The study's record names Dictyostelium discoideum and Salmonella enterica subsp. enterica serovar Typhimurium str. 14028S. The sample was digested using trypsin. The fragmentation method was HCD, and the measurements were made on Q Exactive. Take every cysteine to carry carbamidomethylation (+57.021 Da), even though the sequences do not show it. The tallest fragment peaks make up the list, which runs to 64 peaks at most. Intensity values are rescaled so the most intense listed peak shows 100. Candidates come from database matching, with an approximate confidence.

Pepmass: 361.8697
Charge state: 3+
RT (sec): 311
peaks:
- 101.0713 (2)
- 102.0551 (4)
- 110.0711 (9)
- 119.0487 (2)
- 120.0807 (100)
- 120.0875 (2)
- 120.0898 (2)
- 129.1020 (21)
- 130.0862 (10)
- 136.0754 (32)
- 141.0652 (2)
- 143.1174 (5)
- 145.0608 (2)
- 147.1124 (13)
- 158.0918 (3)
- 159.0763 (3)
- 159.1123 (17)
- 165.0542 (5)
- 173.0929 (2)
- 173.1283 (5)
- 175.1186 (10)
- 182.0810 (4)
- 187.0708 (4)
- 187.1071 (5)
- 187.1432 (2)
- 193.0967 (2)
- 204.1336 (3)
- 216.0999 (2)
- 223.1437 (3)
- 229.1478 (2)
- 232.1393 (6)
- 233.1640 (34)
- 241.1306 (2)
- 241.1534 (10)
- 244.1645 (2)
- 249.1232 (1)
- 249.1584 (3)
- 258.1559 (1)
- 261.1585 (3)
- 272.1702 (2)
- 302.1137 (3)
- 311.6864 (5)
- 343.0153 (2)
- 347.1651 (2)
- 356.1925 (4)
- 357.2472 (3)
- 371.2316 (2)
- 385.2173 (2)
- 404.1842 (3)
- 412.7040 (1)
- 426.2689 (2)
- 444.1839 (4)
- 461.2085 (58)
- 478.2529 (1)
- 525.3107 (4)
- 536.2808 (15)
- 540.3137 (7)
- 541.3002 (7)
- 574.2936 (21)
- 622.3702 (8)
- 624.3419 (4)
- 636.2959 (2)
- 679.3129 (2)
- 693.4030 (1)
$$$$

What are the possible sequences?
KGEFPHQLK
Reliability: 99%

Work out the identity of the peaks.
y1: 147.11
y4: 525.31
y5: 622.37
y5^2: 311.69
y6^2: 385.22
y8^2: 478.25
b7^2: 412.70
y1-18: 129.10
y1-17: 130.09
y3-17: 371.23
b6-17: 679.31
precursor-17^3: 356.19
immonium Q: 101.07
immonium E: 102.06
immonium H: 110.07
immonium F: 120.08

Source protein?
Large ribosomal subunit protein eL6 (rpl6, Q54D63, Dictyostelium discoideum), residues 227 to 235.

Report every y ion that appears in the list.
y1, y4, y5, y6 and y8.

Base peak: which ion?
At m/z 120.0807 the ion is immonium F, which denotes the immonium ion of phenylalanine.

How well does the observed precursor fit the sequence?
Expected m/z 361.8697; deviation 0.0 ppm.